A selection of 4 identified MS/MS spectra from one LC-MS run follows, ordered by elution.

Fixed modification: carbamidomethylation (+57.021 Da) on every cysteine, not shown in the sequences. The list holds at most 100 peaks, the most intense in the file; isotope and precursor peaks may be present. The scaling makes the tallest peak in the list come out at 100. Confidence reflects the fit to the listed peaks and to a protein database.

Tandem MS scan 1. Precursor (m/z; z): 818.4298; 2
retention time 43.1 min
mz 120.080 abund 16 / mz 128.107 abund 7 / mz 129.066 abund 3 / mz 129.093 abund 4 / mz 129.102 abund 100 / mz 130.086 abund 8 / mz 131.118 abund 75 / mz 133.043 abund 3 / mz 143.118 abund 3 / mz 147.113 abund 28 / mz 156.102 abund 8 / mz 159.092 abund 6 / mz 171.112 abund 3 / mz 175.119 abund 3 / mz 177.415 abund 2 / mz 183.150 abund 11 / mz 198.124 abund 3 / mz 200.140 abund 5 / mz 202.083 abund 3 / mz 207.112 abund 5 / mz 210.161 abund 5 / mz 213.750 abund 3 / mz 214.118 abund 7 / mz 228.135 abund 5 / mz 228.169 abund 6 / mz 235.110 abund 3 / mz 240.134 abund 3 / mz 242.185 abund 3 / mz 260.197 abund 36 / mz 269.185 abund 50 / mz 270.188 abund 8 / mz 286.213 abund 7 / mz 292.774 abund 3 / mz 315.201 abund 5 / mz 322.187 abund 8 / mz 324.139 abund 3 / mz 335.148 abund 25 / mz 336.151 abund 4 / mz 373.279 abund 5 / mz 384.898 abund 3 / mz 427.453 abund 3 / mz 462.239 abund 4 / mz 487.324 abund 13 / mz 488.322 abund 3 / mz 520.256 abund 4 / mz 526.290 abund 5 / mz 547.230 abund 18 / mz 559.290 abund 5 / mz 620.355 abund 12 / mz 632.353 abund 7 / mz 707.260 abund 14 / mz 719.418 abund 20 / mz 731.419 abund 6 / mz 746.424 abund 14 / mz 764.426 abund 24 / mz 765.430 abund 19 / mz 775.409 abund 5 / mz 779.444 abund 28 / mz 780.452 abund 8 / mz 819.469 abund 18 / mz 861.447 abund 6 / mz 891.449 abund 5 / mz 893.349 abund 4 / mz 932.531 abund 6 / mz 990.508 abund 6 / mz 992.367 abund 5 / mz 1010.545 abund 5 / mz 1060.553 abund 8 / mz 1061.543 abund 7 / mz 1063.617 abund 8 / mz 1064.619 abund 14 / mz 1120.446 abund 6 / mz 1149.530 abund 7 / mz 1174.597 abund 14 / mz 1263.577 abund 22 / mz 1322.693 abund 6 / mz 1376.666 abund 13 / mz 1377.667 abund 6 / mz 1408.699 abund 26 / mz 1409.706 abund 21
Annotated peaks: imm. F (120.080) | y(1)-H2O (129.102) | y(1)-NH3 (130.086) | imm. C(cam) (133.043) | y(1) (147.113) | b(2)-H2O (210.161) | b(2) (228.169) | y(2)-H2O (242.185) | y(2) (260.197) | b(3) (315.201) | y(3) (373.279) | y(4) (487.324) | b(5)-NH3 (559.290) | y(6) (746.424) | b(7) (775.409) | y(7) (861.447) | y(9) (1060.553) | b(10) (1149.530) | y(10) (1174.597) | b(11) (1263.577) | b(12) (1376.666) | b(12) iso1 (1377.667) | y(12) (1408.699) | y(12) iso1 (1409.706)
Top hit: KVSFNAQDCVNILK
P(correct): 99%
Modifications: only the fixed ones
Bonds covered: 10 of 13
From protein: ATP synthase subunit b (atpF, P56086)

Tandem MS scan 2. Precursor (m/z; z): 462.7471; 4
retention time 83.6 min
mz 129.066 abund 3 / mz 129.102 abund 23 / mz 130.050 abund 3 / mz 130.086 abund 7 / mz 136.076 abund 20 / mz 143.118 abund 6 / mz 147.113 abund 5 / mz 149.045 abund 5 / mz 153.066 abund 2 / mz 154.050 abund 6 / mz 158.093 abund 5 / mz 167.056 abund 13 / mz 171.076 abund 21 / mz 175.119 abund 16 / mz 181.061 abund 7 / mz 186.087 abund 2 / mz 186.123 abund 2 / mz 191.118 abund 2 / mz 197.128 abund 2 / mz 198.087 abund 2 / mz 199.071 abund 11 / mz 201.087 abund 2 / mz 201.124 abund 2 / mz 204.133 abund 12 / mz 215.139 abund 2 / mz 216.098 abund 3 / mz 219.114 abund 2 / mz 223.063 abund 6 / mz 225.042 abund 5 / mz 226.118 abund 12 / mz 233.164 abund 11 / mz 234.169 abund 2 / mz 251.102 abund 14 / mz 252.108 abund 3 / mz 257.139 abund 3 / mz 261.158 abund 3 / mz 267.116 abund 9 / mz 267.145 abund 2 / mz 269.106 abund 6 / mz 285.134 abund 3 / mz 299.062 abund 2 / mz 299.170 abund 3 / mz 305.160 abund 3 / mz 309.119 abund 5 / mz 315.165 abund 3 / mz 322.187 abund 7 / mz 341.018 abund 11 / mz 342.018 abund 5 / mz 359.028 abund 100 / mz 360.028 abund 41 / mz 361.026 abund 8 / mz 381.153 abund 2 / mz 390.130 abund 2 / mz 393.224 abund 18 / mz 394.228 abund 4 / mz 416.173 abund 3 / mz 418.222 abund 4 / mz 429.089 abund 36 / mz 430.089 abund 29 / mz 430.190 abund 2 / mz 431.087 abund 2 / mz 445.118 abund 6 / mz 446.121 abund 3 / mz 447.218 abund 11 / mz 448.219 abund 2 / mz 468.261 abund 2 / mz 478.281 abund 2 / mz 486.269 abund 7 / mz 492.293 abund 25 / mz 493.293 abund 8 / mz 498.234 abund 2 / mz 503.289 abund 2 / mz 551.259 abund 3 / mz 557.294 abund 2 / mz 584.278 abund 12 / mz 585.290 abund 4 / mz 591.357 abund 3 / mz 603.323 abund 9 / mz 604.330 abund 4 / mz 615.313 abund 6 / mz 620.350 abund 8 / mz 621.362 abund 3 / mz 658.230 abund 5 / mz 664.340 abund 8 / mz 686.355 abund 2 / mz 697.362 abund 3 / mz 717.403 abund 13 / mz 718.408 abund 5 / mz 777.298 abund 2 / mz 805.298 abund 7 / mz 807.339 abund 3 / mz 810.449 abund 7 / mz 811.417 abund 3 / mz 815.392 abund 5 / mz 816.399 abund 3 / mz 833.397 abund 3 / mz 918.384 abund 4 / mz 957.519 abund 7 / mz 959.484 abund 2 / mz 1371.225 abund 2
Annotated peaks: y(1)-NH3 (158.093) | y(1) (175.119) | y(2)-NH3 (305.160) | y(2) (322.187) | y(3) (393.224) | y(3) iso1 (394.228) | b(4)-H2O (486.269) | y(4) (492.293) | y(4) iso1 (493.293) | y(5)-NH3 (603.323) | y(5)-NH3 iso1 (604.330) | b(5)-H2O (615.313) | y(5) (620.350) | y(12)-NH3++ (664.340) | b(6)-H2O (686.355) | y(6) (717.403) | y(6) iso1 (718.408) | b(7)-H2O (815.392) | b(7)-H2O iso1 (816.399) | b(7) (833.397)
Top hit: EFKVEAEIGQPQVAFR
P(correct): 90%
Modifications: none
Bonds covered: 7 of 15
From protein: Elongation factor G (fusA, P56002)
Apparently also in the isolation window: ESQDYMHFLLHNEGK, 4+, precursor 462.72. Ions: y(1) (147.113) | y(2) (204.133) | y(4) (447.218) | y(5) (584.278) | y(6) (697.362) | y(7) (810.449) | y(8) (957.519)

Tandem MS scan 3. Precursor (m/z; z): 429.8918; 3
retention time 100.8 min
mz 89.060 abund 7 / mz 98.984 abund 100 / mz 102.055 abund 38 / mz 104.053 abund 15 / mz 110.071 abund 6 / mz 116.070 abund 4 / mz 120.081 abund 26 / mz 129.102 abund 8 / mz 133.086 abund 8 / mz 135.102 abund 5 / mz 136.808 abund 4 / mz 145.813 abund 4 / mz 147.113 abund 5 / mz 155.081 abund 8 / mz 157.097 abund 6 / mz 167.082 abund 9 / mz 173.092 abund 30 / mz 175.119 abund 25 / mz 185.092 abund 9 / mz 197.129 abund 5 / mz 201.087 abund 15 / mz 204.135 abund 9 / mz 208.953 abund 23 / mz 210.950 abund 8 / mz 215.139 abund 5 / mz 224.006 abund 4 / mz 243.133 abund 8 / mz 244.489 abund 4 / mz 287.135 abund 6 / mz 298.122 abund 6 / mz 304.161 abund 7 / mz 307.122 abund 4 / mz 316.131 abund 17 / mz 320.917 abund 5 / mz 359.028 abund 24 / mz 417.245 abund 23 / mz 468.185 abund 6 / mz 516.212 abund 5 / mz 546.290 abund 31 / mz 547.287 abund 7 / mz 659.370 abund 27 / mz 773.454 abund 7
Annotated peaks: imm. E (102.055) | imm. M (104.053) | a(2) (173.092) | y(1) (175.119) | b(2) (201.087) | y(2)-NH3 (287.135) | int(PSM-H2O) (298.122) | y(2) (304.161) | int(PSM) (316.131) | y(3) (417.245) | b(5) (516.212) | y(4) (546.290) | y(5) (659.370)
Top hit: AEPSMILELER
P(correct): 99%
Modifications: none
Bonds covered: 7 of 10
From protein: Small ribosomal subunit protein bS6 (rpsF, A0A0B2E843)

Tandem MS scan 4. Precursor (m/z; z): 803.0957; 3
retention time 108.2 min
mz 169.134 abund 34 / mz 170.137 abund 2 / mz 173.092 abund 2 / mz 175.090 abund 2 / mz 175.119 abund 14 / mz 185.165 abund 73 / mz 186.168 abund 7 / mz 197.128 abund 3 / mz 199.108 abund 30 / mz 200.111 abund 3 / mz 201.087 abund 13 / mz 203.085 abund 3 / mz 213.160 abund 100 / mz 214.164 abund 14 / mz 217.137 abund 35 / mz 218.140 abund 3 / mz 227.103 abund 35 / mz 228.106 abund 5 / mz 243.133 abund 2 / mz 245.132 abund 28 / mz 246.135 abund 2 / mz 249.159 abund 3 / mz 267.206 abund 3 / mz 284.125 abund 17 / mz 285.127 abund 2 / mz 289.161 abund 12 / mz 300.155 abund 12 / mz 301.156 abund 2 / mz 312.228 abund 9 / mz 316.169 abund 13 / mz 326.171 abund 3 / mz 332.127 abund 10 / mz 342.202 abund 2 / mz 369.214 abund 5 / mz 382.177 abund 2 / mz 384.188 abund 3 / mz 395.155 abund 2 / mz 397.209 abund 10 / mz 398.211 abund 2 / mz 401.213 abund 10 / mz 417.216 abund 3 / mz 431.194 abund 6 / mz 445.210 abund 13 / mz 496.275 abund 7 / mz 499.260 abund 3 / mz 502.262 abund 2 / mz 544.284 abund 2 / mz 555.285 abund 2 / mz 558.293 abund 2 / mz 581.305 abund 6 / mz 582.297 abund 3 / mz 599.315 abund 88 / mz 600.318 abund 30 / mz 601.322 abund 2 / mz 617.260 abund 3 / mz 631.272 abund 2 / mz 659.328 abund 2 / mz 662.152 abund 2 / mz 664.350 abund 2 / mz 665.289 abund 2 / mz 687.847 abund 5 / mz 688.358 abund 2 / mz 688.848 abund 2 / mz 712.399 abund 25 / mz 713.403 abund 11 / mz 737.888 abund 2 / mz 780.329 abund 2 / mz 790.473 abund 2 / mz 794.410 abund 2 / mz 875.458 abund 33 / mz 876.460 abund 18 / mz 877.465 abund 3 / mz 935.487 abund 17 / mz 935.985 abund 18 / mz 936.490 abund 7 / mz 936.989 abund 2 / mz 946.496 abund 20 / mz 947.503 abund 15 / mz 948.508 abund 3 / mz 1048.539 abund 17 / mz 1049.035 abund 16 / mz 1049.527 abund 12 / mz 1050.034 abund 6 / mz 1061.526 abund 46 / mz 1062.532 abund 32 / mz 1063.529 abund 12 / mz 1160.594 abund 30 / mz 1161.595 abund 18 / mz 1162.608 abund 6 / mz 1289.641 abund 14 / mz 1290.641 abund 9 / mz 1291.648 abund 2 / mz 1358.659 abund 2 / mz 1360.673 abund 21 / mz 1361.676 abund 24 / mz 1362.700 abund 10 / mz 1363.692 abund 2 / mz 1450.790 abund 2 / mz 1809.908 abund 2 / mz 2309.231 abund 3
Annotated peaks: y(1) (175.119) | a(2) (185.165) | a(2) iso1 (186.168) | b(2) (213.160) | b(2) iso1 (214.164) | int(EPG) (284.125) | int(EPG) iso1 (285.127) | y(3) (289.161) | int(GEL) (300.155) | int(GEL) iso1 (301.156) | b(3) (312.228) | int(VPE) (326.171) | int(ELV) (342.202) | int(PGEL) (397.209) | int(PGEL) iso1 (398.211) | int(PGELV) (496.275) | y(13)++ (659.328) | y(6) (664.350) | y(14)++ (687.847) | y(19)++ (935.487) | y(19)++ iso1 (935.985) | y(19)++ iso2 (936.490) | y(19)++ iso3 (936.989) | y(21)++ (1048.539) | y(21)++ iso1 (1049.035)
Top hit: VIVPEPGELVGGSAARPNVFEGGR
P(correct): 90%
Modifications: none
Bonds covered: 8 of 23
From protein: Flagellar hook protein FlgE (flgE, P50610)

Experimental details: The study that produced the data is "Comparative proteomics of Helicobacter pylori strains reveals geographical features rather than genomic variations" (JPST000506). Conditions of this sample: organism: Helicobacter pylori. Protein cleavage by trypsin.